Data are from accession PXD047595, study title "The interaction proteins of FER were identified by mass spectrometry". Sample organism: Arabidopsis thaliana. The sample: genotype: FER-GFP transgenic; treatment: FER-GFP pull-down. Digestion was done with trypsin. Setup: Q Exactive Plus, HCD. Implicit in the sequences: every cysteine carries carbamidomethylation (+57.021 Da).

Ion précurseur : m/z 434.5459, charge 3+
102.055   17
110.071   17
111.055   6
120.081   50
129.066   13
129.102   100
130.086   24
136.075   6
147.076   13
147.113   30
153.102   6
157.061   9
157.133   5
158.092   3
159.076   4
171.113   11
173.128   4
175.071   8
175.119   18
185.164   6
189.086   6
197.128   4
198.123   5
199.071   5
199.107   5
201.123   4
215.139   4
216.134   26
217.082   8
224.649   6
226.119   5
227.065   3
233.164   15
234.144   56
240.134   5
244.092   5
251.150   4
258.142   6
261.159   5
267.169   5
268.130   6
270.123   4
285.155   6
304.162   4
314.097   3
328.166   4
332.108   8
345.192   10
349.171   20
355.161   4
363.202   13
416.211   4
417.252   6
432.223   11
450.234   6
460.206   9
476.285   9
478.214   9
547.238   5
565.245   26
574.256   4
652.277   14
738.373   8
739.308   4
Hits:
1) SKFLSSSSEDSK	0.99
PTMs: none
Molecular formula: C54H88N14O23
Theoretical neutral mass: 1300.6147 Da
Matched intensity: 71%
Backbone bonds with an ion: 10 of 11
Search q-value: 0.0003
Measured neutral mass: 1300.616 Da
Residues whose order the peaks leave open: S1-K2
Interpreted peaks: Imm-E 102.055 | Imm-F 120.081 | y1-H2O+ 129.102 | y1-NH3+ 130.086 | int(SS-CO) 147.076 | y1+ 147.113 | int(SS-H2O) 157.061 | int(LS-CO) 173.128 | int(SS) 175.071 | int(SE-CO) 189.086 | b2-H2O+ 198.123 | int(SE-H2O) 199.071 | b2-NH3+ 199.107 | int(LS) 201.123 | b2+ 216.134 | int(SE) 217.082 | int(FL-CO) 233.164 | y2+ 234.144 | int(FL) 261.159 | int(SED-H2O) 314.097 | int(SED) 332.108 | b3-H2O+ 345.192 | y3+ 349.171 | b3+ 363.202 | y4-H2O+ 460.206 | b4+ 476.285 | y4+ 478.214 | y5-H2O+ 547.238 | y5+ 565.245 | y6+ 652.277 | y7+ 739.308